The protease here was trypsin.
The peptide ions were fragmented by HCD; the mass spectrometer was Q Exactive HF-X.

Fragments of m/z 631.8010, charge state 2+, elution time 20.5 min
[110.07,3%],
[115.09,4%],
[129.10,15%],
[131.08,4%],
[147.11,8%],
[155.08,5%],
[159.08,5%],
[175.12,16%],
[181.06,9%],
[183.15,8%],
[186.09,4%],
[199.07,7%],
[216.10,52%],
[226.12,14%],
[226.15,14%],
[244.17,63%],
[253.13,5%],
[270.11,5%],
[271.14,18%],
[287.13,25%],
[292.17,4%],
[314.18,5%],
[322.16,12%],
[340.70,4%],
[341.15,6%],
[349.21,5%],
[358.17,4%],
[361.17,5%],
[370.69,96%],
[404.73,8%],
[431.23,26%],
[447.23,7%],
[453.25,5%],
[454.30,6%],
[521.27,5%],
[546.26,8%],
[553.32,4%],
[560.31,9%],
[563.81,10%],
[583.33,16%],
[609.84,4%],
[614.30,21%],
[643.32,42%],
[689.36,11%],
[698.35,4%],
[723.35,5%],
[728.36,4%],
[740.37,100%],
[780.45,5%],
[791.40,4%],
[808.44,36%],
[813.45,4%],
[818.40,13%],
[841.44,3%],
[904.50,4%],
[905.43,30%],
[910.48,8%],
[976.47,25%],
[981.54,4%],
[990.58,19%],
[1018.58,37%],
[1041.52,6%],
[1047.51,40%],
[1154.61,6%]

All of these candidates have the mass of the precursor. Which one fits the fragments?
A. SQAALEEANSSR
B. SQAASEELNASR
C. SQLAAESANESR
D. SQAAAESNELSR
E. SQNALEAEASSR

Select B (SQAASEELNASR).

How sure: very high
Ion assignments:
| m/z | ion |
|---|---|
| 175.12 | y1 |
| 199.07 | b2-17 |
| 216.10 | b2 |
| 270.11 | b3-17 |
| 271.14 | internal-QAA |
| 287.13 | b3 |
| 341.15 | b4-17 |
| 358.17 | b4 |
| 447.23 | y4 |
| 560.31 | y5 |
| 689.36 | y6 |
| 818.40 | y7 |
| 905.43 | y8 |
| 976.47 | y9 |
| 1047.51 | y10 |